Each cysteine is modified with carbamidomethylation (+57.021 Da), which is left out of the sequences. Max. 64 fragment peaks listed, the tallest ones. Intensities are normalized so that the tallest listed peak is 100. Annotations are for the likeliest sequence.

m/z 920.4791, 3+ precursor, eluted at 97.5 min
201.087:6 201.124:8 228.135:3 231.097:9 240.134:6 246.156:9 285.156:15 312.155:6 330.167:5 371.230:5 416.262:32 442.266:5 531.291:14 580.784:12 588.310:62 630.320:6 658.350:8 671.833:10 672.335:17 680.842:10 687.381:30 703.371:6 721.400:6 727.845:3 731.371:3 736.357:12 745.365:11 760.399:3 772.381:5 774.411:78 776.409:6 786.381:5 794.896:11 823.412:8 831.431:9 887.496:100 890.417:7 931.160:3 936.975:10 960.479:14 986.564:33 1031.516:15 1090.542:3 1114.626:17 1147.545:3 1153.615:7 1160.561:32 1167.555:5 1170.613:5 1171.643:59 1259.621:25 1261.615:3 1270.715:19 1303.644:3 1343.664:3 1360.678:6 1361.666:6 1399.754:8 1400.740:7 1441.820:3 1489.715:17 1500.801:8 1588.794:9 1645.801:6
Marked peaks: 246.156 y2; 416.262 y4; 531.291 y5; 588.310 y6; 687.381 y7; 774.411 y8; 887.496 y9; 986.564 y10; 1114.626 y11; 1171.643 y12; 1270.715 y13; 1399.754 y14; 1500.801 y15; 371.230 b3; 442.266 b4; 703.371 b6; 760.399 b7; 831.431 b8; 960.479 b9; 1031.516 b10; 1160.561 b11; 580.784 b11++; 1259.621 b12; 630.320 b12++; 1360.678 b13; 680.842 b13++; 1489.715 b14; 745.365 b14++; 1588.794 b15; 794.896 b15++; 1645.801 b16; 823.412 b16++; 936.975 b18++; 240.134 b2-H2O; 1343.664 b13-NH3; 671.833 b13-H2O++; 672.335 b13-NH3++; 736.357 b14-H2O++; 786.381 b15-NH3++; 201.087 int AE; 201.124 int VT; 228.135 int QV; 231.097 int TE; 285.156 int VGQ; 312.155 int EVT-H2O; 330.167 int EVT
Peptide: KEIANFGAEAEVTEVGQVLSVGDGIAR
How sure: firm, 99%
PTMs: none; Monoisotopic mass: 2758.4137 Da; Matched intensity: 90%; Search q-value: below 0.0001; Protein match: ATP synthase subunit alpha (atpA, A0A3G8M7C4); Position in protein: 14-40; Order not fixed by the main ion series: K1-I3, N5-F6, G24-I25, A26-R27

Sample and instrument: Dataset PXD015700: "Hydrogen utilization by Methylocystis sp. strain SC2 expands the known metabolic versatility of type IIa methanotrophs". Sample organism: Methylocystis hydrogenophila. Sample conditions: strain: SC2; material: cells. The protease used was trypsin. Acquisition instrument: Q Exactive.